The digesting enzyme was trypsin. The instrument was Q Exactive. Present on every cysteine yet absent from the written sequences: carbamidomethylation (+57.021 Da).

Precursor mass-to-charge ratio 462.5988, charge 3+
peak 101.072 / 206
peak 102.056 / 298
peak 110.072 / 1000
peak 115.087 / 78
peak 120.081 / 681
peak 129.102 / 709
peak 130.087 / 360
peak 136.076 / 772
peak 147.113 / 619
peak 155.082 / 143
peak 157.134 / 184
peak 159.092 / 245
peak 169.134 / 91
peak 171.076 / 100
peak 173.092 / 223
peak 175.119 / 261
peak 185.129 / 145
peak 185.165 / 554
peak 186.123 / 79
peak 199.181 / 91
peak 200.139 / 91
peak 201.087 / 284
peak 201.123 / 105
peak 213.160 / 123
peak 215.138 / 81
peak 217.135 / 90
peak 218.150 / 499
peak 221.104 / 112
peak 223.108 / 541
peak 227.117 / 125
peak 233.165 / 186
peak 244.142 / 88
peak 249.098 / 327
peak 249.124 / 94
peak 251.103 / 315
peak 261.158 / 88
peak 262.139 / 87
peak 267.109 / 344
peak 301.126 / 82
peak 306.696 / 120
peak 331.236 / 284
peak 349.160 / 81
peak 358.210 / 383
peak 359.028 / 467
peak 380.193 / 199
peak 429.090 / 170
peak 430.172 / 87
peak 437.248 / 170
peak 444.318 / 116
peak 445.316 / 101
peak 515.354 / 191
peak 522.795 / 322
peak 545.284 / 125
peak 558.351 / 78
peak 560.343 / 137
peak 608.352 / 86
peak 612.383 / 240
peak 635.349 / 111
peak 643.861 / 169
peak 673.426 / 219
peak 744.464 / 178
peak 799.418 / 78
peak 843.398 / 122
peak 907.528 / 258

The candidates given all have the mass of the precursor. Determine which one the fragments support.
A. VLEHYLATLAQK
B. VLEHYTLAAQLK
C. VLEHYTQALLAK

Candidate C.

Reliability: secure, 99%
Peak annotations: {"110.072": "immonium H", "136.076": "immonium Y", "129.102": "y1-H2O", "147.113": "y1", "185.165": "a2", "218.150": "y2", "130.087": "y1-NH3", "522.795": "y9(2+)", "102.056": "immonium E", "331.236": "y3", "907.528": "y8", "101.072": "immonium Q", "380.193": "internal LEH", "515.354": "y5", "744.464": "y7", "643.861": "y11(2+)", "213.160": "b2", "444.318": "y4", "635.349": "y11-NH3(2+)", "201.123": "y2-NH3", "200.139": "y2-H2O", "430.172": "internal EHY"}